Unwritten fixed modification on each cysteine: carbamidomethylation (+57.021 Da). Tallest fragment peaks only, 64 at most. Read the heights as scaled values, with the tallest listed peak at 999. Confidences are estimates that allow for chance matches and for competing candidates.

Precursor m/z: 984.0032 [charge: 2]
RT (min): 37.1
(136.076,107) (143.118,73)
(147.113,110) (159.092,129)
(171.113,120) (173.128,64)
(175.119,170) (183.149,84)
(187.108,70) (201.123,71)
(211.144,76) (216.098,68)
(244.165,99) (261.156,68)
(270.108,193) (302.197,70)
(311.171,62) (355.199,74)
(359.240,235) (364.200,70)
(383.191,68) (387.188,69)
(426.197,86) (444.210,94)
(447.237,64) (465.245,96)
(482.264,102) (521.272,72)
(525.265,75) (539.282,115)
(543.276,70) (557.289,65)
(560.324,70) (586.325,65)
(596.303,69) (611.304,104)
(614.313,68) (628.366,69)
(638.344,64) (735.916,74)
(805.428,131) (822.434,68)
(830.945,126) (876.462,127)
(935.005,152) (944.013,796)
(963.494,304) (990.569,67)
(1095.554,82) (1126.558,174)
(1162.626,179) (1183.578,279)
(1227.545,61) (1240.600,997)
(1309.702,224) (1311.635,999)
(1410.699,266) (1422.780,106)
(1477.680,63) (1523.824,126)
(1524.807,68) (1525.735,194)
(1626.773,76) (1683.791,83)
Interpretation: IGLGTDVAGGYSASMLDAIR - confident, 99%
Elemental formula: C84H139N23O29S
Bond coverage: 14 of 19
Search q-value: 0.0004
Precursor neutral mass: 1965.992 Da
Residues the ladder does not order: I1-G2, S14-D17, A18-I19
Explained peaks: immonium Y at 136.076, a2 at 143.118, b2 at 171.113, y1 at 175.119, y3 at 359.240, internal LGTD at 387.188, b6-H2O at 539.282, b6 at 557.289, y7 at 805.428, y8 at 876.462, y9 at 963.494, y10 at 1126.558, y11 at 1183.578, y12 at 1240.600, y13 at 1311.635, y14 at 1410.699, y15 at 1525.735, y16 at 1626.773, y17 at 1683.791

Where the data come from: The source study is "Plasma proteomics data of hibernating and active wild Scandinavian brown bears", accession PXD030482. This sample is of Ursus arctos arctos origin. The sample: material: blood plasma (EDTA); extract: 50K MWCO filter permeate. The digest was prepared with trypsin. Spectra were acquired by HCD fragmentation; the instrument was Q Exactive HF.